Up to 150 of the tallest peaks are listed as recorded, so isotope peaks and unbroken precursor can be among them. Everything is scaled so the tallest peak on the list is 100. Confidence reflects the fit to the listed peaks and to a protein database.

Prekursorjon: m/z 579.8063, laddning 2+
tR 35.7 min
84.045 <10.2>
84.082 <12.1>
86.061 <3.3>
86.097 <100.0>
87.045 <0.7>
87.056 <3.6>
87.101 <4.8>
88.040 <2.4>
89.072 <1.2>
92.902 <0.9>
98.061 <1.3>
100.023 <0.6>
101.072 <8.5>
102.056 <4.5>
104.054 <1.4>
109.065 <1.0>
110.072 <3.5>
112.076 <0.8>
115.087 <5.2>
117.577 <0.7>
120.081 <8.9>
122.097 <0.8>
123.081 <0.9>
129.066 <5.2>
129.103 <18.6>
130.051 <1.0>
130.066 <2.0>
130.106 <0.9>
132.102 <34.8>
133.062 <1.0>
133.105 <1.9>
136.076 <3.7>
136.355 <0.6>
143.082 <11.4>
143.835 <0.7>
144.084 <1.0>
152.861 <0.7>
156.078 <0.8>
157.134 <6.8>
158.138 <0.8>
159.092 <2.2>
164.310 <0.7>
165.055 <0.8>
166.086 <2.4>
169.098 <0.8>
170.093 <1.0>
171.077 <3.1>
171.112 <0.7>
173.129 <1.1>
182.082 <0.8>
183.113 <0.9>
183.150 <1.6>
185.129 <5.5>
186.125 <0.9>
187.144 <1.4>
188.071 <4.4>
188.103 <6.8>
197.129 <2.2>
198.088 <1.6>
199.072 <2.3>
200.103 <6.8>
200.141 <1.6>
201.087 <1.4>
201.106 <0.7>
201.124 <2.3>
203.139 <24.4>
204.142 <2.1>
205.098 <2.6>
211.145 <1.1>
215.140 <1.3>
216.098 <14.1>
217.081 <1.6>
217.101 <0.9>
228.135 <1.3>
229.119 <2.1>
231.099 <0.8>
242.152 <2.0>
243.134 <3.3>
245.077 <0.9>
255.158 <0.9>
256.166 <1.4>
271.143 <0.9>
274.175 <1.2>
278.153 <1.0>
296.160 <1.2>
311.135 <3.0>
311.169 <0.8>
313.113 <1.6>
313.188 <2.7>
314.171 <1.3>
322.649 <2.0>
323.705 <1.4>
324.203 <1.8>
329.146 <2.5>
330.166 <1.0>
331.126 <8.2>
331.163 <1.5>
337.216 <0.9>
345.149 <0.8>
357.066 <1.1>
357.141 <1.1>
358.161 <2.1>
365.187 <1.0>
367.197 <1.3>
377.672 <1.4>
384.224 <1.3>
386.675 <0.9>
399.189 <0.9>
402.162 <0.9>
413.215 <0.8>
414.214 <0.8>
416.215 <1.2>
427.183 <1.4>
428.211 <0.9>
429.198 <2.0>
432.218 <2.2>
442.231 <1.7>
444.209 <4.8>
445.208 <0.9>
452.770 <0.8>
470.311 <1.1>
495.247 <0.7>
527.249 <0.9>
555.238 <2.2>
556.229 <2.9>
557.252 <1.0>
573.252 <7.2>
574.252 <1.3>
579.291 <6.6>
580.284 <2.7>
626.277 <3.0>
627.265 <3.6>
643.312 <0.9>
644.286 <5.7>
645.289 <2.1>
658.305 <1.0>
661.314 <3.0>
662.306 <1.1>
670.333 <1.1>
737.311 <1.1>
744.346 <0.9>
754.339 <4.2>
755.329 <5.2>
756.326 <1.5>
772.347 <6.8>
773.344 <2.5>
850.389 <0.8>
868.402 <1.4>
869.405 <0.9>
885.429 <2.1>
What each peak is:
132.102,y1 +L
203.139,y2 +A
274.175,y3 +A
216.098,b2 +NT
331.126,b3 +D
444.209,b4 +L
573.252,b5 +E
644.286,b6 +A
772.347,b7 +Q
885.429,b8 +L
185.129,y2-H2O
256.166,y3-H2O
198.088,b2-H2O
199.072,b2-NH3
313.113,b3-H2O
427.183,b4-NH3
555.238,b5-H2O
556.229,b5-NH3
626.277,b6-H2O
627.265,b6-NH3
754.339,b7-H2O
755.329,b7-NH3
868.402,b8-NH3
87.056,a1
188.103,a2
416.215,a4
115.087,internal AA-CO
143.082,internal AA
200.103,internal AQ
201.087,internal EA
201.124,internal DL-CO
215.140,internal LE-CO
217.081,internal TD
229.119,internal DL
242.152,internal QL
243.134,internal LE
296.160,internal LEA-H2O
311.135,internal EAQ-H2O
313.188,internal AQL
314.171,internal LEA
329.146,internal EAQ
330.166,internal TDL
358.161,internal DLE
384.224,internal AQLA
429.198,internal DLEA
442.231,internal LEAQ
84.045,immonium E-H2O
86.097,immonium L/I
88.040,immonium D
101.072,immonium Q
102.056,immonium E
87.101,immonium L/I isotope
133.105,y1 isotope
144.084,internal AA isotope
201.106,internal AQ isotope
204.142,y2 isotope
217.101,b2 isotope
574.252,b5 isotope
645.289,b6 isotope
756.326,b7-NH3 isotope
773.344,b7 isotope
869.405,b8-NH3 isotope
Call: NTDLEAQLAAL (99%)
Theoretical neutral mass: 1157.5928 Da; Mass error: +4.5 ppm; Matched intensity: 69%; Backbone bonds with an ion: 9 of 10; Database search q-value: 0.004; From protein: Putative Outer membrane protein, OmpA/MotB family (NITMOv2_0198, A0A0K2G6R5); Residues: 141-151; Taxon: Nitrospira moscoviensis; Measured neutral mass: 1157.598 Da; Order not fixed by the main ion series: N1-T2

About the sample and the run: The origin of the sample is Nitrospira moscoviensis. Experimental condition: strain: M-1; genome: NZ_CP011801.1; material: cells; medium: NOB mineral salts medium with nitrite; setting: membrane bioreactor, steady state; extract: membrane protein fraction (DDM solubilised). Proteolysis was carried out with chymotrypsin. Data were collected on Q Exactive.